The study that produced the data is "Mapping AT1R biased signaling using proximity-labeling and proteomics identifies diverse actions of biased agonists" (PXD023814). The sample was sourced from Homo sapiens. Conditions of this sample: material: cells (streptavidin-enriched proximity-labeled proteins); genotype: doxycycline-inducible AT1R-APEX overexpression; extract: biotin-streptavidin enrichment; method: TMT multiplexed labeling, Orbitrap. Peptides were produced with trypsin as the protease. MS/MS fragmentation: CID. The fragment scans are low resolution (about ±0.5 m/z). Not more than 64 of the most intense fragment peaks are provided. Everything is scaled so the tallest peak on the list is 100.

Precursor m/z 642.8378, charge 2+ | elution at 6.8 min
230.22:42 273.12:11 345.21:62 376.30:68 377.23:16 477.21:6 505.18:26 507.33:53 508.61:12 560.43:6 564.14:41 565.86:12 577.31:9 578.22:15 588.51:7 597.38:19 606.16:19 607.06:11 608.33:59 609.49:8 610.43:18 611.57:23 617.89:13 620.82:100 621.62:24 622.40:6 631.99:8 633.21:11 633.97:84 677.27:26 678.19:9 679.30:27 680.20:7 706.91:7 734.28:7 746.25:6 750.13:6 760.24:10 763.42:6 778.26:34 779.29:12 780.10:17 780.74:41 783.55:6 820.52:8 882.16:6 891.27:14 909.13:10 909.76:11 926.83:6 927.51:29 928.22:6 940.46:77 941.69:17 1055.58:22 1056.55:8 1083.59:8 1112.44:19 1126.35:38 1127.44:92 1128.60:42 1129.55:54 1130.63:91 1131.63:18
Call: (tmt)-DC(cam)TATMK(tmt)
Estimated confidence: near certain
Modifications: a TMT 6/10/11-plex tag on the N-terminus, carbamidomethylation on C2 and a TMT 6/10/11-plex tag on K7
Chemical formula: C47[13C]8H95N11[15N]2O17S2
Calculated monoisotopic mass: 1283.6619 Da
Backbone bonds with an ion: 6 of 6
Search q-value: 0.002
Protein match: Pyruvate carboxylase, mitochondrial (PC, P11498)
Protein's organism: Homo sapiens
Cleavage: one end was not made by the enzyme
Order not shown by the fragments: none
Interpreted peaks: prec-H2O++ = 633.97; y6 = 940.46; y1 = 376.30; b1 = 345.21; y3 = 608.33; y2 = 507.33; b5 = 778.26; y4 = 679.30; b4 = 677.27; b2 = 505.18; b3 = 606.16; y1 iso1 = 377.23; a3 = 578.22; b6-H2O = 891.27; b5 iso1 = 779.29; b5-H2O = 760.24; b4 iso1 = 678.19; y3 iso1 = 609.49; y4 iso1 = 680.20; a2 = 477.21; y5-NH3 = 763.42